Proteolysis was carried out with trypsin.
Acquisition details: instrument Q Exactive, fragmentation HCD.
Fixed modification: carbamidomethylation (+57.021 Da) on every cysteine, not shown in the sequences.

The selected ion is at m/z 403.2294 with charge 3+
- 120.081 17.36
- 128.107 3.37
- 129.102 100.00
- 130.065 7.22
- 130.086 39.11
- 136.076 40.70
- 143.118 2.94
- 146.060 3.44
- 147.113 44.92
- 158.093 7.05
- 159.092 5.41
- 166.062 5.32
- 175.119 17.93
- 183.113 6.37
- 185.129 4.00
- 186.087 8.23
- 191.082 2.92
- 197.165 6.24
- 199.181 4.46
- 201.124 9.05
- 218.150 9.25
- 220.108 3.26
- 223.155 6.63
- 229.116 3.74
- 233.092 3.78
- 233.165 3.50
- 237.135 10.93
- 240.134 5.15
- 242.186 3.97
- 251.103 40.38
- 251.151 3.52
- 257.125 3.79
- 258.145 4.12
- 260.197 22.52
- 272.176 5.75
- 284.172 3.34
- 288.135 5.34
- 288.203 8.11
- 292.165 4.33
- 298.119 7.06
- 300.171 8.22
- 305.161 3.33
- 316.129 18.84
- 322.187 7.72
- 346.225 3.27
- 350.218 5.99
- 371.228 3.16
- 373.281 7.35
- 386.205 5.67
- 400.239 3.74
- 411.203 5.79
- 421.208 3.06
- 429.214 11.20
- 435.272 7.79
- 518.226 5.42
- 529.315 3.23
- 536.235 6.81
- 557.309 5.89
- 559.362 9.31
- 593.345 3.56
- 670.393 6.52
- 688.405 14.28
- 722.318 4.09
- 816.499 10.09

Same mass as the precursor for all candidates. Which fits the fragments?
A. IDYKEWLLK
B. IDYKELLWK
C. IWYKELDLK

A; IDYKEWLLK.

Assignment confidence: near certain, 99%
What each peak is:
- y1, 147.113
- y2, 260.197
- y3, 373.281
- y4, 559.362
- y5, 688.405
- y6, 816.499
- b2, 229.116
- y1-H2O, 129.102
- y1-NH3, 130.086
- y2-H2O, 242.186
- y5-H2O, 670.393
- y6-NH3^2+, 400.239
- a2, 201.124
- int(EWL-H2O), 411.203
- int(YKE), 421.208
- int(EWL), 429.214
- int(DYKE), 536.235
- int(KEWL), 557.309
- imm. Y, 136.076
- imm. W, 159.092